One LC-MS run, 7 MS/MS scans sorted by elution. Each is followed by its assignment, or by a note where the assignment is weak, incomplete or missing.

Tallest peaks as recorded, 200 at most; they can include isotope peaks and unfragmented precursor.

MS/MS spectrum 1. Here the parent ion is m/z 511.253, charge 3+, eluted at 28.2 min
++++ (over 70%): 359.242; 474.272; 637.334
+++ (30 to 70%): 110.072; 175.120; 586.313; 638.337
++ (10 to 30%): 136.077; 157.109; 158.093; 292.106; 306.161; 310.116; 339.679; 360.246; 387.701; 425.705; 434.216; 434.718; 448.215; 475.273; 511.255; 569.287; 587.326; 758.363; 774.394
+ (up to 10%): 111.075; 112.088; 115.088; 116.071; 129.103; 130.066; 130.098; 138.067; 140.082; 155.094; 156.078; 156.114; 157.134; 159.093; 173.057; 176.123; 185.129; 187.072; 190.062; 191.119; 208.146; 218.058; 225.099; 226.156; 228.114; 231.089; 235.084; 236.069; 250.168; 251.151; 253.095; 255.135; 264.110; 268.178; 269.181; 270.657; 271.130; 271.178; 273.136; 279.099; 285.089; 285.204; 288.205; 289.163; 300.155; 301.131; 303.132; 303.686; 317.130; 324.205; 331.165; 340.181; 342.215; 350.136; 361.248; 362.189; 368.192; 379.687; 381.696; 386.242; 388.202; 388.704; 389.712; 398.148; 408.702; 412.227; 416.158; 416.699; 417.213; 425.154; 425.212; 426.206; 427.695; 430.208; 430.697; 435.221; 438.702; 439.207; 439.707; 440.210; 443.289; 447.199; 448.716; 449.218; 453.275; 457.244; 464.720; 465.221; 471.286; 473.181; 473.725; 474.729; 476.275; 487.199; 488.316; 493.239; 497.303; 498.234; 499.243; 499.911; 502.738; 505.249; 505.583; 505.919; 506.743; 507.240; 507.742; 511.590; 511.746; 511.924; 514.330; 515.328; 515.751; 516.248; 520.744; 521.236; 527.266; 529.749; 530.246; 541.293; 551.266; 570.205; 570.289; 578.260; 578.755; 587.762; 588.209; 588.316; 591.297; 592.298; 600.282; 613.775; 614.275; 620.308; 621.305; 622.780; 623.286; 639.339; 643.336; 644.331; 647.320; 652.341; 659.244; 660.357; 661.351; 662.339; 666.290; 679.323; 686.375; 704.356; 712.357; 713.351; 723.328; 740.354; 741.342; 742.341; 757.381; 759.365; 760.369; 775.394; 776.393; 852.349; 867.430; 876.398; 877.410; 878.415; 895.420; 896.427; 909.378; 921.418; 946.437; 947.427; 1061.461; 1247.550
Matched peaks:
110.072: imm(H)
111.075: imm(H) iso1
112.088: imm(R-NH3)
136.077: imm(Y)
157.109: y1-H2O
157.134: int. AL-CO
158.093: y1-NH3
159.093: imm(W)
173.057: int. DG
175.120: y1
176.123: y1 iso1
185.129: int. AL
187.072: int. DA
225.099: int. DH-CO
253.095: int. DH
268.178: b2-NH3
269.181: b2-NH3 iso1
271.178: y2-NH3
273.136: int. HY-CO
279.099: int. YD
285.204: b2
288.205: y2
300.155: int. DAL
301.131: int. HY
310.116: int. GDH
342.215: y3-NH3
350.136: int. YDA
359.242: y3
360.246: y3 iso1
361.248: y3 iso2
379.687: b6++
387.701: y6++
388.202: y6++ iso1
388.704: y6++ iso2
416.158: int. DHY
430.208: int. KWD
439.207: b7-H2O++
439.707: b7-H2O++ iso1
440.210: b7-H2O++ iso2
443.289: a3
448.215: b7++
448.716: b7++ iso1
449.218: b7++ iso2
453.275: b3-H2O
457.244: y4-NH3
464.720: y8-H2O++
465.221: y8-H2O++ iso1
471.286: b3
473.181: int. GDHY
473.725: y8++
474.272: y4
475.273: y4 iso1
476.275: y4 iso2
487.199: int. HYDA
505.249: precursor-H2O+++
505.583: precursor-H2O+++ iso1
505.919: precursor-H2O+++ iso2
511.255: precursor+++
511.590: precursor+++ iso1
511.924: precursor+++ iso2
520.744: b8-H2O++
521.236: b8-NH3++
529.749: b8++
530.246: b8++ iso1
569.287: b4-NH3
570.289: b4-NH3 iso1
578.260: b9-H2O++
586.313: b4
613.775: b10-H2O++
614.275: b10-H2O++ iso1
620.308: y5-NH3
622.780: b10++
623.286: b10++ iso1
637.334: y5
638.337: y5 iso1
639.339: y5 iso2
643.336: b5
679.323: b11++
740.354: b6-H2O
741.342: b6-NH3
742.341: b6-NH3 iso1
758.363: b6
759.365: b6 iso1
760.369: b6 iso2
774.394: y6
775.394: y6 iso1
776.393: y6 iso2
867.430: a7
877.410: b7-H2O
878.415: b7-H2O iso1
895.420: b7
896.427: b7 iso1
946.437: y8
1247.550: y10
Putative peptide: RKWDGDHYDALR [confident]
Elemental formula: C67H98N22O20 | Calculated monoisotopic mass: 1530.7328 Da | Intensity explained: 73% | Protein: WD and tetratricopeptide repeats protein 1 (WDTC1, Q8N5D0) | Protein's organism: Homo sapiens

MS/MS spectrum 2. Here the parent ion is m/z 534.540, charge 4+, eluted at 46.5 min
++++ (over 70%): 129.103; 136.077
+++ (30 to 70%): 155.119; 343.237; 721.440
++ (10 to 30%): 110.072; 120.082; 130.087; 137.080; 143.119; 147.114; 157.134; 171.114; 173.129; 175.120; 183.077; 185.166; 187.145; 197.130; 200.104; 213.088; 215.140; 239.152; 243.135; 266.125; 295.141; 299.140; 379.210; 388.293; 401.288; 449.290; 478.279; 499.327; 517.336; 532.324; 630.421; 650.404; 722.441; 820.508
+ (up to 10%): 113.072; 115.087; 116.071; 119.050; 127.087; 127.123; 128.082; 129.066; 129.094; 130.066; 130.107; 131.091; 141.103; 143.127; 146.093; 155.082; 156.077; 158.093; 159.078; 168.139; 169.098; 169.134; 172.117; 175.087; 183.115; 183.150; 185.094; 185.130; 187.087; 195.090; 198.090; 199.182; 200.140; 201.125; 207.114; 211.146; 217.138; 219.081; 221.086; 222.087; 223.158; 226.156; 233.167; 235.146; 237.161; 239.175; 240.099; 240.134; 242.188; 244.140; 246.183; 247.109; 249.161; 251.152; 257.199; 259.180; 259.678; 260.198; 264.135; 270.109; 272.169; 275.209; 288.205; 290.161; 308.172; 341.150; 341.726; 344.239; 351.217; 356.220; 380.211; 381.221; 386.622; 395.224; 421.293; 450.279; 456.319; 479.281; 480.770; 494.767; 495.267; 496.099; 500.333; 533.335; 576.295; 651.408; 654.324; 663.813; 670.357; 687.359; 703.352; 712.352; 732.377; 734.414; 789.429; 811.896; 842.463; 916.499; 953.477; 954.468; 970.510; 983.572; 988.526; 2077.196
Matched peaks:
110.072: imm(H)
129.103: y1-H2O
130.087: y1-NH3
130.107: y1-H2O iso1
131.091: y1-NH3 iso1
136.077: imm(Y)
137.080: imm(Y) iso1
147.114: y1
169.098: b3++
200.104: int. GAA
240.134: b2
246.183: y2
266.125: int. AGH
270.109: int. PDG
308.172: int. GHL
341.150: int. PDGA
343.237: y3
344.239: y3 iso1
379.210: int. AGHL
380.211: int. AGHL iso1
456.319: y4
650.404: y6
651.408: y6 iso1
721.440: y7
722.441: y7 iso1
820.508: y8
983.572: y9
Putative peptide: [Gln->pyro-Glu]-QKPLPDGAAQYYVAGHLPVK [confident]
Elemental formula: C100H151N25O27 | Calculated monoisotopic mass: 2134.1211 Da | Intensity explained: 41% | Protein: WD and tetratricopeptide repeats protein 1 (WDTC1, Q8N5D0) | Protein's organism: Homo sapiens

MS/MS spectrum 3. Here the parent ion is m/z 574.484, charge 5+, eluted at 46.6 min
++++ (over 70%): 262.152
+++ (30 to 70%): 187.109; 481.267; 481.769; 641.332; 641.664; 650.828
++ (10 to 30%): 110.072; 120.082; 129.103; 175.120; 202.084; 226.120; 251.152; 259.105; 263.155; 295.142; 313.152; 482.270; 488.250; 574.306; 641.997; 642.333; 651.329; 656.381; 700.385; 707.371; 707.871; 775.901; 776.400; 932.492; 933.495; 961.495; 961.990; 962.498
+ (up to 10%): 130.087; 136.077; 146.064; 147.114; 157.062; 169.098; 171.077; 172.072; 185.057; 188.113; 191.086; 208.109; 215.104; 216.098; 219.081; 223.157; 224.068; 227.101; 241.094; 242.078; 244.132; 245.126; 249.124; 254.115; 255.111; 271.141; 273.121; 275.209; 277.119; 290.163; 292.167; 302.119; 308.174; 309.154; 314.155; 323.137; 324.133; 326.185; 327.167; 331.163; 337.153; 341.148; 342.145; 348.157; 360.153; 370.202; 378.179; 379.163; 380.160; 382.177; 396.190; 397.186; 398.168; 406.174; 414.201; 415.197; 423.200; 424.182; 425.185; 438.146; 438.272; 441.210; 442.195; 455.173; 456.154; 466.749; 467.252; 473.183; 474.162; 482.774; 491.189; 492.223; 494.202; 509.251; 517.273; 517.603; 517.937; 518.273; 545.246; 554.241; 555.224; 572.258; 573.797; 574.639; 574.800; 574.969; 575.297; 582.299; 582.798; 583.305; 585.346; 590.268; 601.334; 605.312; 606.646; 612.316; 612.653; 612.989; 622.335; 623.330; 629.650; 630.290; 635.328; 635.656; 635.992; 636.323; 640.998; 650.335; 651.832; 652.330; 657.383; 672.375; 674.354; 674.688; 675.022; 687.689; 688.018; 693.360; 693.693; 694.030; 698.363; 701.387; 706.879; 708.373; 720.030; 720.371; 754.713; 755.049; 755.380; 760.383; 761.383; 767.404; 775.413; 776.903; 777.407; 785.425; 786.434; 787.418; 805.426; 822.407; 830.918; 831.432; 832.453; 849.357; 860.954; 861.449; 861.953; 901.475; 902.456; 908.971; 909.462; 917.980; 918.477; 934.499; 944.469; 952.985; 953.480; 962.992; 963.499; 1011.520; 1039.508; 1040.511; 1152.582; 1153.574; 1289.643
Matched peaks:
110.072: imm(H)
120.082: imm(F)
169.098: int. VS-H2O
172.072: int. NG
175.120: y1
187.109: int. VS
188.113: int. VS iso1
191.086: a2
202.084: int. SN
216.098: int. TN
219.081: b2
223.157: int. LH-CO
226.120: int. GVS-H2O
241.094: int. SNG-H2O
244.132: int. GVS
245.126: y2-NH3
251.152: int. LH
255.111: int. TNG-H2O
259.105: int. SNG
262.152: y2
263.155: y2 iso1
271.141: int. NGV
273.121: int. TNG
292.167: y5-H2O++
302.119: b3-H2O
308.174: int. GLH
360.153: int. STNG
473.183: b5-H2O
481.267: y8++
481.769: y8++ iso1
482.270: y8++ iso2
482.774: y8++ iso3
488.250: y4
517.603: y13+++
517.937: y13+++ iso1
518.273: y13+++ iso2
572.258: b6-H2O
582.299: y10++
582.798: y10++ iso1
583.305: y10++ iso2
590.268: b6
601.334: y5
612.316: y16+++
612.653: y16+++ iso1
612.989: y16+++ iso2
641.332: y17+++
641.664: y17+++ iso1
641.997: y17+++ iso2
642.333: y17+++ iso3
650.828: y11++
651.329: y11++ iso1
651.832: y11++ iso2
652.330: y11++ iso3
674.354: y18+++
674.688: y18+++ iso1
675.022: y18+++ iso2
693.360: y19+++
693.693: y19+++ iso1
694.030: y19+++ iso2
698.363: y12-H2O++
707.371: y12++
707.871: y12++ iso1
708.373: y12++ iso2
760.383: y21+++
775.901: y13++
776.400: y13++ iso1
776.903: y13++ iso2
777.407: y13++ iso3
860.954: y15++
861.449: y15++ iso1
861.953: y15++ iso2
908.971: y16-H2O++
917.980: y16++
918.477: y16++ iso1
952.985: y17-NH3++
953.480: y17-NH3++ iso1
961.495: y17++
961.990: y17++ iso1
962.498: y17++ iso2
962.992: y17++ iso3
Putative peptide: MSTNGVSNGVSNGLHLHSN[Deamidated]GFRLPESR [confident]
Elemental formula: C119H190N40O41S | Calculated monoisotopic mass: 2867.3733 Da | Intensity explained: 59% | Protein: WD and tetratricopeptide repeats protein 1 (WDTC1, Q8N5D0) | Protein's organism: Homo sapiens

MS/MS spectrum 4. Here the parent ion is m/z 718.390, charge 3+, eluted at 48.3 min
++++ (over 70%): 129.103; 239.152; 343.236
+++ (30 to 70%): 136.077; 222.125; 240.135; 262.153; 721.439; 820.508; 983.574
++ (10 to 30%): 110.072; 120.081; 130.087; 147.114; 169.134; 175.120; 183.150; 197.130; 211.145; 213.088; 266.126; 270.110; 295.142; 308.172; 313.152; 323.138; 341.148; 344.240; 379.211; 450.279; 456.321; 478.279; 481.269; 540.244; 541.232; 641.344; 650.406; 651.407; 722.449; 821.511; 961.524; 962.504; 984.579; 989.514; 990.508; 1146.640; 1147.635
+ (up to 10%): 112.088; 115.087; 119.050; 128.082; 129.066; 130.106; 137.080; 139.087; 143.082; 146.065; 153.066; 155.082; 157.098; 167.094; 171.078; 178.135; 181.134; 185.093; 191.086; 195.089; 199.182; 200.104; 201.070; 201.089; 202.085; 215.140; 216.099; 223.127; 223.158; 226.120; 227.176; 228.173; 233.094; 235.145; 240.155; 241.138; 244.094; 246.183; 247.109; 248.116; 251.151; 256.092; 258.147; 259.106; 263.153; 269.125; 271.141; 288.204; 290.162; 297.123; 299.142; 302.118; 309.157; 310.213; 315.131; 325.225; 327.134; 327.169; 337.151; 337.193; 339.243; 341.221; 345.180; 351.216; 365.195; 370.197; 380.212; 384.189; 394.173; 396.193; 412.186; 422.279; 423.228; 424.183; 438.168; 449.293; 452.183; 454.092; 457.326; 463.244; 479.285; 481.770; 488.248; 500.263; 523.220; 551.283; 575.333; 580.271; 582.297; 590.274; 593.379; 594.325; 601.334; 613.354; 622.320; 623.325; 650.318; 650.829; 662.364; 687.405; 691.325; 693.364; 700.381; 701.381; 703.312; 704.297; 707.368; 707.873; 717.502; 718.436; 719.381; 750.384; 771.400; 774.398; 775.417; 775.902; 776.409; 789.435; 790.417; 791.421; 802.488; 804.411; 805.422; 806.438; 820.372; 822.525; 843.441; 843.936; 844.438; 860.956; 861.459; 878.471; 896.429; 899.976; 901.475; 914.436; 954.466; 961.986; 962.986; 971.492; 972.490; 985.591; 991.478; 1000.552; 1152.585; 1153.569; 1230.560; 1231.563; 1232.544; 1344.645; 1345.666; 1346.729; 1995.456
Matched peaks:
110.072: imm(H)
115.087: int. AA-CO
120.081: b2-H2O++
129.066: int. GA
129.103: y1-H2O
130.087: y1-NH3
130.106: y1-H2O iso1
136.077: imm(Y)
137.080: imm(Y) iso1
143.082: int. AA
147.114: y1
167.094: int. GH-CO
169.134: int. PV-CO
183.150: int. PL-CO
185.093: int. PD-CO
195.089: int. GH
197.130: int. PV
200.104: int. GAA
201.089: int. AQ[Deamidated]
211.145: int. PL
213.088: int. PD
223.158: int. HL-CO
228.173: y2-H2O
239.152: b2-H2O
240.135: b2-NH3
240.155: b2-H2O iso1
241.138: b2-NH3 iso1
244.094: int. DGA
246.183: y2
251.151: int. HL
266.126: int. AGH
270.110: int. PDG
299.142: int. YY-CO
308.172: int. GHL
310.213: int. LPV
315.131: int. DGAA
325.225: y3-H2O
327.134: int. YY
337.193: b3-NH3
339.243: int. KPL
341.148: int. PDGA
343.236: y3
344.240: y3 iso1
365.195: int. VAGH
379.211: int. AGHL
380.212: int. AGHL iso1
412.186: int. PDGAA
423.228: int. PLPD
449.293: b4-H2O
450.279: b4-NH3
456.321: y4
457.326: y4 iso1
541.232: int. PDGAAQ[Deamidated]
551.283: int. PLPDGA
593.379: y5
650.406: y6
651.407: y6 iso1
721.439: y7
722.449: y7 iso1
789.435: b8-H2O
790.417: b8-NH3
791.421: b8-NH3 iso1
820.508: y8
821.511: y8 iso1
843.936: y16++
844.438: y16++ iso1
861.459: b9-NH3
878.471: b9
983.574: y9
984.579: y9 iso1
985.591: y9 iso2
989.514: b10-H2O
1146.640: y10
1147.635: y10 iso1
1152.585: b11-H2O
1153.569: b11-NH3
1346.729: y12
Putative peptide: QKPLPDGAAQ[Deamidated]YYVAGHLPVK [confident]
Elemental formula: C100H153N25O28 | Calculated monoisotopic mass: 2152.1317 Da | Intensity explained: 66% | Protein: WD and tetratricopeptide repeats protein 1 (WDTC1, Q8N5D0) | Protein's organism: Homo sapiens

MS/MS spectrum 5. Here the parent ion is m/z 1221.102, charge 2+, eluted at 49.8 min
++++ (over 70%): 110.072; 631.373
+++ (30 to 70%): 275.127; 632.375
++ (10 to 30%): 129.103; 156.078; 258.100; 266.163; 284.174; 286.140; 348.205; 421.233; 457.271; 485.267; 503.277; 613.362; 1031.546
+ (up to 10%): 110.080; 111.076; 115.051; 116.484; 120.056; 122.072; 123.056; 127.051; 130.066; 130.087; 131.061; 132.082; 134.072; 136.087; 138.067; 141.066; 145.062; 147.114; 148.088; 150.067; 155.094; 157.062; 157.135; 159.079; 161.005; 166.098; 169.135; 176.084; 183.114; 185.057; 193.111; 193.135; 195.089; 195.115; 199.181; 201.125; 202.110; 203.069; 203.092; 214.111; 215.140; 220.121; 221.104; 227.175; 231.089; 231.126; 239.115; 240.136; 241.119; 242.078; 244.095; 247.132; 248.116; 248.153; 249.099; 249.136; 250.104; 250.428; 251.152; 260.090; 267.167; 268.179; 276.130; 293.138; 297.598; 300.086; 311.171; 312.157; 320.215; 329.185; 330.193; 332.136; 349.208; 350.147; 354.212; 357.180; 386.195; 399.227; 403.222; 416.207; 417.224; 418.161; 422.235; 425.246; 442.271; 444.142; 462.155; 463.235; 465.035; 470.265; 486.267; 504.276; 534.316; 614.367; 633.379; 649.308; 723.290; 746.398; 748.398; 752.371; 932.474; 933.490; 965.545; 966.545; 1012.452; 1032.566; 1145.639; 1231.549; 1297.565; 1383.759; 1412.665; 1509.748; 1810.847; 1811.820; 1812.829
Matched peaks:
110.072: imm(H)
111.076: imm(H) iso1
129.103: y1-H2O
130.087: y1-NH3
145.062: a2
147.114: y1
242.078: int. GSD-H2O
260.090: int. GSD
266.163: y2-H2O
267.167: y2-H2O iso1
284.174: y2
286.140: b3
329.185: int. LASG
348.205: int. PLH
349.208: int. PLH iso1
399.227: b4
403.222: y3-H2O
421.233: y3
422.235: y3 iso1
442.271: a5
463.235: int. DPLH
470.265: b5
485.267: int. PLHH
486.267: int. PLHH iso1
534.316: y4
631.373: y5
632.375: y5 iso1
633.379: y5 iso2
746.398: y6
932.474: y7
1031.546: y8
1297.565: b13
1509.748: b15
1810.847: b17
Putative peptide: GDLLASGSDDQHTIVWDPLHHK [confident]
Elemental formula: C107H161N31O35 | Calculated monoisotopic mass: 2440.1771 Da | Intensity explained: 54% | Protein: WD and tetratricopeptide repeats protein 1 (WDTC1, Q8N5D0) | Protein's organism: Homo sapiens

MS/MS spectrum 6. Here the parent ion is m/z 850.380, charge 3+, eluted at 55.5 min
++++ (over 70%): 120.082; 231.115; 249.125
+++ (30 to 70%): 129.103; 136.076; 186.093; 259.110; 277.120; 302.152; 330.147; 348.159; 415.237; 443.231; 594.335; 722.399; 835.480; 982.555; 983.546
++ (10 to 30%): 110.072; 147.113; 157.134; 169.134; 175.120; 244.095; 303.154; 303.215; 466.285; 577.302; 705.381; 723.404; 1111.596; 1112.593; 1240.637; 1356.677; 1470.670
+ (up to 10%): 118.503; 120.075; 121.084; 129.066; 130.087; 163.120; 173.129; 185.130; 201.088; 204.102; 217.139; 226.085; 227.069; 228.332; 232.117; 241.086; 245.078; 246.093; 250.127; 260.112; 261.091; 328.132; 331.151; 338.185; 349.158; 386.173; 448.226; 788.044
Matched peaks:
120.082: imm(F)
121.084: imm(F) iso1
129.103: y1-H2O
130.087: y1-NH3
136.076: imm(Y)
147.113: y1
157.134: int. AI-CO
185.130: int. AI
227.069: int. N[Deamidated]E-H2O
244.095: int. DQ
245.078: int. N[Deamidated]E
249.125: a2
250.127: a2 iso1
259.110: b2-H2O
260.112: b2-H2O iso1
277.120: b2
303.215: y2
330.147: b3-H2O
331.151: b3-H2O iso1
348.159: b3
443.231: b4-H2O
466.285: y3
577.302: y4-NH3
594.335: y4
705.381: y5-NH3
722.399: y5
723.404: y5 iso1
835.480: y6
982.555: y7
1111.596: y8
1112.593: y8 iso1
1240.637: y9
1470.670: y11
Putative peptide: EFAIMN[Deamidated]EDQDDEEFLQQYRK [tentative] or EFAIMNEDQ[Deamidated]DDEEFLQQYRK [doubtful]
The doubt is over which residue is modified.
Protein: Phosducin-like protein (PDCL, Q13371) | Protein's organism: Homo sapiens

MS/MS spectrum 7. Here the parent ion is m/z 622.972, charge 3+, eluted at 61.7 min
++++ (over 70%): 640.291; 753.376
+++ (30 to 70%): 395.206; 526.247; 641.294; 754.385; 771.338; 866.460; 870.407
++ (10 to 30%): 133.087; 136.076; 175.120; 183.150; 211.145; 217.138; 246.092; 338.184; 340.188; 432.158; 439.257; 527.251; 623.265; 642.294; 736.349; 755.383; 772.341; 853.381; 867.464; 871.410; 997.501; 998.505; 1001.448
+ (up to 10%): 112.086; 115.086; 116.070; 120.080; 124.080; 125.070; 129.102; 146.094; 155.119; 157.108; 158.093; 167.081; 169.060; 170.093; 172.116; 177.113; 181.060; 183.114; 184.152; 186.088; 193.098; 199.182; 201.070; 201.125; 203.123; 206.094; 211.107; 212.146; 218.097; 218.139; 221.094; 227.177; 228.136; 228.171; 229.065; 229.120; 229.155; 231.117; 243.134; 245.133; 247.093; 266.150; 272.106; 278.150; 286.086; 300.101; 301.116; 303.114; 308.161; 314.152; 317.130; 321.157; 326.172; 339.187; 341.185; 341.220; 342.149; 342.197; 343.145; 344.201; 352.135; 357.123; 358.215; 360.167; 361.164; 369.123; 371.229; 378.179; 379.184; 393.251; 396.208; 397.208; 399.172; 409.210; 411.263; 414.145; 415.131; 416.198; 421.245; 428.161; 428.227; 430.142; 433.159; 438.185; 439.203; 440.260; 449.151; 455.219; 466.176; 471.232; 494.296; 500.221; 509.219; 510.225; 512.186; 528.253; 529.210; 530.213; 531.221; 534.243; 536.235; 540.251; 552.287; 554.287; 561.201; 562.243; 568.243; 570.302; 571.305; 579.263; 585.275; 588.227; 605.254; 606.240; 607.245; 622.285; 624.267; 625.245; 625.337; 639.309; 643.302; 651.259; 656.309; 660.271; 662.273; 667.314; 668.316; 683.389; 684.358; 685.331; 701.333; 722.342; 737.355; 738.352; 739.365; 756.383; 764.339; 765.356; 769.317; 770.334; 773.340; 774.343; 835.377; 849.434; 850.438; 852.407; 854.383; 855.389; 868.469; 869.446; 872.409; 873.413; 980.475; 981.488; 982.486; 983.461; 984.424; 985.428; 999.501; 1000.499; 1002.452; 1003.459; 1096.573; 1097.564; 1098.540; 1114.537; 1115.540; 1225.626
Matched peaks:
112.086: imm(R-NH3)
136.076: imm(Y)
157.108: y1-H2O
158.093: y1-NH3
175.120: y1
183.150: int. PL-CO
184.152: int. PL-CO iso1
186.088: int. NA
193.098: int. GY-CO
199.182: int. LL-CO
201.125: int. EV-CO
203.123: int. VM-CO
211.107: int. EV-H2O
211.145: int. PL
212.146: int. PL iso1
217.138: int. ML-CO
218.097: a2
218.139: int. ML-CO iso1
221.094: int. GY
227.177: int. LL
228.136: int. LN
229.065: b2-NH3
229.120: int. EV
231.117: int. VM
243.134: int. LE
245.133: int. ML
246.092: b2
247.093: b2 iso1
300.101: b3-NH3
301.116: int. NAD
303.114: int. NMG
317.130: b3
321.157: y2-NH3
326.172: int. DPL
338.184: y2
339.187: y2 iso1
340.188: int. PLE
341.220: int. LLN
344.201: int. VML
352.135: int. MGY
358.215: int. MLL
378.179: y3-NH3
379.184: y3-NH3 iso1
395.206: y3
396.208: y3 iso1
397.208: int. ADPL
414.145: b4-H2O
415.131: b4-NH3
416.198: int. LNMG
432.158: b4
433.159: b4 iso1
439.257: int. PLEV
440.260: int. PLEV iso1
455.219: int. DPLE
466.176: int. NMGY
509.219: y4-NH3
510.225: y4-NH3 iso1
512.186: b5-NH3
526.247: y4
527.251: y4 iso1
528.253: y4 iso2
529.210: b5
530.213: b5 iso1
570.302: int. PLEVM
571.305: int. PLEVM iso1
640.291: y5
641.294: y5 iso1
642.294: y5 iso2
643.302: y5 iso3
683.389: int. PLEVML
736.349: y6-NH3
737.355: y6-NH3 iso1
738.352: y6-NH3 iso2
753.376: y6
754.385: y6 iso1
755.383: y6 iso2
756.383: y6 iso3
771.338: b7
772.341: b7 iso1
773.340: b7 iso2
774.343: b7 iso3
849.434: y7-NH3
850.438: y7-NH3 iso1
853.381: b8-NH3
854.383: b8-NH3 iso1
855.389: b8-NH3 iso2
866.460: y7
867.464: y7 iso1
868.469: y7 iso2
870.407: b8
871.410: b8 iso1
872.409: b8 iso2
873.413: b8 iso3
980.475: y8-NH3
984.424: b9-NH3
985.428: b9-NH3 iso1
997.501: y8
998.505: y8 iso1
999.501: y8 iso2
1000.499: y8 iso3
1001.448: b9
1002.452: b9 iso1
1003.459: b9 iso2
1096.573: y9
1114.537: b10
1115.540: b10 iso1
Putative peptide: MNADPLEVMLLNMGYR [confident]
Elemental formula: C80H131N21O24S3 | Calculated monoisotopic mass: 1865.8838 Da | Intensity explained: 81% | Protein: WD and tetratricopeptide repeats protein 1 (WDTC1, Q8N5D0) | Protein's organism: Homo sapiens

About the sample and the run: Taxon: Homo sapiens. Enzyme: trypsin. The data were collected using HCD fragmentation.